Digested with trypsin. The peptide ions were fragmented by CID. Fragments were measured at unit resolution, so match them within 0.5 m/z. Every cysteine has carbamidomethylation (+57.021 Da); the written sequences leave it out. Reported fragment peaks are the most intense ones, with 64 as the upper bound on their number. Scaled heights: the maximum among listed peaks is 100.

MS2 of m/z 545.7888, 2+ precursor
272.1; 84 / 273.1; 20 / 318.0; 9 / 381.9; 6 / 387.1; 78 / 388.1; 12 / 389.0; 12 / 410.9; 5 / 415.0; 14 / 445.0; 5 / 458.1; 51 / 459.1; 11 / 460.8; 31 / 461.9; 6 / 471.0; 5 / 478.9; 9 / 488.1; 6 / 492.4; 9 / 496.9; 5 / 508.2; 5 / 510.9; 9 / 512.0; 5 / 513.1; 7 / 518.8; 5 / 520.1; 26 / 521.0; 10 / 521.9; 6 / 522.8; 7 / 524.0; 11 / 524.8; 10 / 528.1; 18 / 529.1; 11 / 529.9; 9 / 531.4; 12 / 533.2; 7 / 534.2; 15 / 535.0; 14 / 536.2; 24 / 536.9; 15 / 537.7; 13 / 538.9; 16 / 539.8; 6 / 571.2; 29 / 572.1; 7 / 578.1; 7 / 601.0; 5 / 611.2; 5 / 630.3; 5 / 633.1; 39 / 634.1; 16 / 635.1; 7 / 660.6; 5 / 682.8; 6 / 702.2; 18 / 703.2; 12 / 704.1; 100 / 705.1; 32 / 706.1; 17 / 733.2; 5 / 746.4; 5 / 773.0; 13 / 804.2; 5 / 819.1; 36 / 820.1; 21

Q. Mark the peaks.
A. y2 at 272.1; y3 at 387.1; y4 at 458.1; y5 at 571.2; y6 at 702.2; y8++ at 460.8; b3 at 318.0; b4 at 389.0; b5 at 520.1; b6 at 633.1; b7 at 704.1; b8 at 819.1; y3 13C at 388.1; y4 13C at 459.1; b5 13C at 521.0; y5 13C at 572.1; b6 13C at 634.1; b7 13C at 705.1; b8 13C at 820.1

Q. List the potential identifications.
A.
#1 GIFAMLADPR, probability 0.99